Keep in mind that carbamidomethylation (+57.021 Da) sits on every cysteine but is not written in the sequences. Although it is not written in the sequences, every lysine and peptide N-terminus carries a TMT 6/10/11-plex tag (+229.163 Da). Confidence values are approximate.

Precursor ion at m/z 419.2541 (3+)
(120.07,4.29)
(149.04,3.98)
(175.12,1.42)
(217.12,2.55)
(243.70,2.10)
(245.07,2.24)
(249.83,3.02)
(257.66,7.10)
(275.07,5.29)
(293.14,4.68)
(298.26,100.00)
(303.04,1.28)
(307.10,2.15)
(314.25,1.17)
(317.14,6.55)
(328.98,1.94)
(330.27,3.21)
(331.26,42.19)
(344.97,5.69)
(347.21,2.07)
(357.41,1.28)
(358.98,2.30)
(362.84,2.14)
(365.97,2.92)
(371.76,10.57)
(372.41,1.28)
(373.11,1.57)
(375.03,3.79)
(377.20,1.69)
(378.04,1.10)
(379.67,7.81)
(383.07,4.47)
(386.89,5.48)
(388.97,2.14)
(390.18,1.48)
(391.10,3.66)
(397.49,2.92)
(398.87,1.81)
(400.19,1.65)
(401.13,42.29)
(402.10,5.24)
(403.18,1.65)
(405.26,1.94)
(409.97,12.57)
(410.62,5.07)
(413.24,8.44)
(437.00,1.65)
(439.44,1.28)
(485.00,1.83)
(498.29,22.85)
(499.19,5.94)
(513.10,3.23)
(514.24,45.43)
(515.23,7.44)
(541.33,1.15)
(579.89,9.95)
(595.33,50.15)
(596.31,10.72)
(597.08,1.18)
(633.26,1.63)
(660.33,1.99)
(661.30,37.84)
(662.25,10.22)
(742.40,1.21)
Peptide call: FHFPPLLR - high, 99%
Chemical formula: C60[13C]4H95N14[15N]O11 | Error: -2.8 ppm | Matched intensity: 76% | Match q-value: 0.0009 | From protein: Nodal modulator 1 (Nomo1, D3ZSA9) | Position in protein: 1090-1097 | Taxon: Rattus norvegicus | Termini: one end was not made by the enzyme
Marked peaks:
y5++	298.26
y5+	595.33
b2+	514.24
y3+	401.13
b3++	331.26
b3+	661.30
y4+	498.29
y5+ 13C	596.31
y6++	371.76
b3+ 13C	662.25
parent-H2O+++	413.24
b4++	379.67
b2+ 13C	515.23
b2++	257.66
y4+ 13C	499.19
y3+ 13C	402.10
imm(F)	120.07
y4++	249.83

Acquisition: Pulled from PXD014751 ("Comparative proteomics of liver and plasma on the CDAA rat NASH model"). Taxon: Rattus norvegicus. Sample conditions: strain: Han Wistar (RjHan:WI); time: 12 weeks on diet; diet: CDAA and CSAA animals mixed in one TMT plex. Proteins were subjected to digestion with trypsin. Instrument: Orbitrap Fusion Lumos, CID. Expect fragment mass errors of up to 0.5 m/z.